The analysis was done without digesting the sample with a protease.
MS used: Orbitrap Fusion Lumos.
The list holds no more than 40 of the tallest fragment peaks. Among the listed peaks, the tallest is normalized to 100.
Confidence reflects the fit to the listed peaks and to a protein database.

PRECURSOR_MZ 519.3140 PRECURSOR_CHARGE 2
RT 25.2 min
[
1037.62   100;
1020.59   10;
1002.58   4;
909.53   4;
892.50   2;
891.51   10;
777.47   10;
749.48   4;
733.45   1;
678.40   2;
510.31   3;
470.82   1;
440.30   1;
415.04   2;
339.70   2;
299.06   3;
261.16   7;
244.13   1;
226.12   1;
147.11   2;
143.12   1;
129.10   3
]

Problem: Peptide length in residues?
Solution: Peptide length = 9 residues.

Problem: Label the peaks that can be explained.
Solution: 147.11 -> y1 | 261.16 -> y2 | 440.30 -> b4 | 678.40 -> b6 | 339.70 -> b6^2+ | 777.47 -> b7 | 891.51 -> b8 | 129.10 -> y1-H2O | 244.13 -> y2-NH3 | 143.12 -> a2 | 749.48 -> a7 | 510.31 -> precursor-H2O^2+ | 1037.62 -> precursor

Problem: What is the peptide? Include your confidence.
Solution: GLIRHTVNK 0.99